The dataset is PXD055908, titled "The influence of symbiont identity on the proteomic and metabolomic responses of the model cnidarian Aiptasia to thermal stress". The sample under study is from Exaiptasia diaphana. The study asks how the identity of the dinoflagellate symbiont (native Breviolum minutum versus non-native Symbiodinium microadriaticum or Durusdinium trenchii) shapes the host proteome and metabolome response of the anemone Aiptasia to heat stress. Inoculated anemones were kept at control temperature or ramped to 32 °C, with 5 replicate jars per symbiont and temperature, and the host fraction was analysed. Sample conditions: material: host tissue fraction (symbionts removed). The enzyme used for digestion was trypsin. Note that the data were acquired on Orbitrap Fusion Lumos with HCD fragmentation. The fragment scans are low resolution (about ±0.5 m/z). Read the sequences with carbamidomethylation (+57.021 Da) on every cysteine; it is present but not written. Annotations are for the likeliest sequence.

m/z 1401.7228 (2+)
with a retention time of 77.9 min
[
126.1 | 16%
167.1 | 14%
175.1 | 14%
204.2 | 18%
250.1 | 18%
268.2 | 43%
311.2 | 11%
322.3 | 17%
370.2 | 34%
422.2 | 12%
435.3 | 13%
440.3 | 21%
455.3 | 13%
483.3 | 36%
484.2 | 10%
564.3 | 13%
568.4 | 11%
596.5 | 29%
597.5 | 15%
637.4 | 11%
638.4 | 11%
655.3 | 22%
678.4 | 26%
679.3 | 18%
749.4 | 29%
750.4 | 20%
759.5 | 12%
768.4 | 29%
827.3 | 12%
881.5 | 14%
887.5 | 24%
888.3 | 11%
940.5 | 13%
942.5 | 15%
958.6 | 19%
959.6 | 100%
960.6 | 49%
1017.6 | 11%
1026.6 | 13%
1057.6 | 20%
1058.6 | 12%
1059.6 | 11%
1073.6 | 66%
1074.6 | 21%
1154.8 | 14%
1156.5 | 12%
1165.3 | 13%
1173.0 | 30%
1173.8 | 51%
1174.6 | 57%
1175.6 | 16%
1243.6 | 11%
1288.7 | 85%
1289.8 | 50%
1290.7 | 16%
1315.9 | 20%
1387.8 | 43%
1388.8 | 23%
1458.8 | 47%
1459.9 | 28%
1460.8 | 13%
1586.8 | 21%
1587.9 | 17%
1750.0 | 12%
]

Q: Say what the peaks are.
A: 175.1 -> y(1); 322.3 -> y(2); 435.3 -> y(3); 564.3 -> y(4); 678.4 -> y(5); 749.4 -> y(6); 959.6 -> y(8); 1073.6 -> y(9); 1174.6 -> y(10); 1288.7 -> y(11); 1387.8 -> y(12); 1458.8 -> y(13); 1586.8 -> y(14); 1750.0 -> y(15); 1173.0 -> y(21)²⁺; 1315.9 -> y(24)²⁺; 827.3 -> b(9); 940.5 -> b(10); 942.5 -> y(8)-NH3; 440.3 -> b(5)-H2O; 960.6 -> y(8) 13C; 1074.6 -> y(9) 13C; 1175.6 -> y(10) 13C; 1289.8 -> y(11) 13C; 1388.8 -> y(12) 13C; 1459.9 -> y(13) 13C; 1587.9 -> y(14) 13C

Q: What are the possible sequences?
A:
  ATPSTPGSQILYQAVNTNPLANELFR: 0.99